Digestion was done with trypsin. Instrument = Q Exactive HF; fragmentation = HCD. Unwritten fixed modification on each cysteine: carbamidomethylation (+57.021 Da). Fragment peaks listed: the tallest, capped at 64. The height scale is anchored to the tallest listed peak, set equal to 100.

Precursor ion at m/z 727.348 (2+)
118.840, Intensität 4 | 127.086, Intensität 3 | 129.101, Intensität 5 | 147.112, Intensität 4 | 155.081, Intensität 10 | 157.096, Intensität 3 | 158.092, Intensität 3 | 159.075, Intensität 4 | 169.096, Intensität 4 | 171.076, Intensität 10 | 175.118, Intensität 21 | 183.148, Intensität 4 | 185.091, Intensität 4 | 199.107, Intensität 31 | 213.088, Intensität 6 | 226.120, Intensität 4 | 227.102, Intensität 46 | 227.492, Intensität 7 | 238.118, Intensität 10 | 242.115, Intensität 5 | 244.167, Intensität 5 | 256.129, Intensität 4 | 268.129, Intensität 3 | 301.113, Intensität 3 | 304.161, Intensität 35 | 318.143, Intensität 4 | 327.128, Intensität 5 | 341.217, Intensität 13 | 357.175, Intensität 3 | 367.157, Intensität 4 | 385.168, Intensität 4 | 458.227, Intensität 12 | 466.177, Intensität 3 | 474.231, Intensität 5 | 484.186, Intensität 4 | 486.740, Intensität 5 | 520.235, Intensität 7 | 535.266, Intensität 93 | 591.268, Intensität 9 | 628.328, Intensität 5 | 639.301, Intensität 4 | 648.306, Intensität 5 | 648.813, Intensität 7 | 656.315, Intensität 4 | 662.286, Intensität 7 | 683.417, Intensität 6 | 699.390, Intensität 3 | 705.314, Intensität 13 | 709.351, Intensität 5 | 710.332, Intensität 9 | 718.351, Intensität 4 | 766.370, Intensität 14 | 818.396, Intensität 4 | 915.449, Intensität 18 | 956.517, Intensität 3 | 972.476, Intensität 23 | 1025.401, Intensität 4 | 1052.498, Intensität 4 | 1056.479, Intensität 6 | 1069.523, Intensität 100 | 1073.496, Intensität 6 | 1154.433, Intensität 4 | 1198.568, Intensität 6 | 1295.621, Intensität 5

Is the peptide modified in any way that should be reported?
No, none to report.

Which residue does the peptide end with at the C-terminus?
Arginine (R).

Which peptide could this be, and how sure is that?
GTPEPGPLNATDER
Reliability: 0.99
Other candidates: none found

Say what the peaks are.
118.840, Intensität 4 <unknown> | 127.086, Intensität 3 <PG-CO internal> | 129.101, Intensität 5 <unknown> | 147.112, Intensität 4 <unknown> | 155.081, Intensität 10 <PG internal> | 157.096, Intensität 3 <unknown> | 158.092, Intensität 3 <y1-NH3> | 159.075, Intensität 4 <b2> | 169.096, Intensität 4 <unknown> | 171.076, Intensität 10 <unknown> | 175.118, Intensität 21 <y1> | 183.148, Intensität 4 <unknown> | 185.091, Intensität 4 <unknown> | 199.107, Intensität 31 <TP internal> | 213.088, Intensität 6 <unknown> | 226.120, Intensität 4 <unknown> | 227.102, Intensität 46 <PE internal> | 227.492, Intensität 7 <unknown> | 238.118, Intensität 10 <b3-H2O> | 242.115, Intensität 5 <unknown> | 244.167, Intensität 5 <unknown> | 256.129, Intensität 4 <b3> | 268.129, Intensität 3 <unknown> | 301.113, Intensität 3 <unknown> | 304.161, Intensität 35 <y2> | 318.143, Intensität 4 <unknown> | 327.128, Intensität 5 <unknown> | 341.217, Intensität 13 <unknown> | 357.175, Intensität 3 <a4> | 367.157, Intensität 4 <b4-H2O> | 385.168, Intensität 4 <b4> | 458.227, Intensität 12 <y8²⁺> | 466.177, Intensität 3 <unknown> | 474.231, Intensität 5 <unknown> | 484.186, Intensität 4 <unknown> | 486.740, Intensität 5 <y9²⁺> | 520.235, Intensität 7 <y4> | 535.266, Intensität 93 <y10²⁺> | 591.268, Intensität 9 <y5> | 628.328, Intensität 5 <unknown> | 639.301, Intensität 4 <y12-H2O²⁺> | 648.306, Intensität 5 <y12²⁺> | 648.813, Intensität 7 <y12²⁺+i> | 656.315, Intensität 4 <unknown> | 662.286, Intensität 7 <unknown> | 683.417, Intensität 6 <unknown> | 699.390, Intensität 3 <unknown> | 705.314, Intensität 13 <y6> | 709.351, Intensität 5 <unknown> | 710.332, Intensität 9 <unknown> | 718.351, Intensität 4 <parent-H2O²⁺> | 766.370, Intensität 14 <unknown> | 818.396, Intensität 4 <y7> | 915.449, Intensität 18 <y8> | 956.517, Intensität 3 <unknown> | 972.476, Intensität 23 <y9> | 1025.401, Intensität 4 <unknown> | 1052.498, Intensität 4 <y10-NH3> | 1056.479, Intensität 6 <unknown> | 1069.523, Intensität 100 <y10> | 1073.496, Intensität 6 <unknown> | 1154.433, Intensität 4 <unknown> | 1198.568, Intensität 6 <y11> | 1295.621, Intensität 5 <y12>

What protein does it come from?
Aspartyl aminopeptidase (DNPEP, Q2HJH1), residues 198 to 211.

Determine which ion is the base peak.
At m/z 1069.523 the ion is y10, which denotes the last 10 residues (PGPLNATDER), charge 1+.